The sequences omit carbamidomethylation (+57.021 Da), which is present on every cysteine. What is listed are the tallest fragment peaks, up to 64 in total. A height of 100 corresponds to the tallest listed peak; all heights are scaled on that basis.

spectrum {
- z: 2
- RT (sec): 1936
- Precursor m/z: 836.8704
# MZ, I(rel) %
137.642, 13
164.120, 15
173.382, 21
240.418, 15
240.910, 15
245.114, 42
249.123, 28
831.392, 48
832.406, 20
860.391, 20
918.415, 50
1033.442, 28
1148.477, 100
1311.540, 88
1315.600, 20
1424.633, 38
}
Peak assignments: 831.392: y7 | 918.415: y8 +S | 1033.442: y9 +D | 1148.477: y10 +D | 1311.540: y11 +Y | 1424.633: y12 +I | 249.123: b2 +FT
Suggested sequence: FTIYDDSPVQ(+0.98)DESR, probability 0.80

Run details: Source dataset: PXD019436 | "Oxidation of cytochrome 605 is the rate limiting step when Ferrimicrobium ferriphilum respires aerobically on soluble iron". The sample was obtained from Ferrimicrobium acidiphilum DSM 19497. The sample: strain: DSM 19497; material: cells. Protease for the digest: trypsin. Spectra were recorded on Orbitrap Fusion using HCD fragmentation.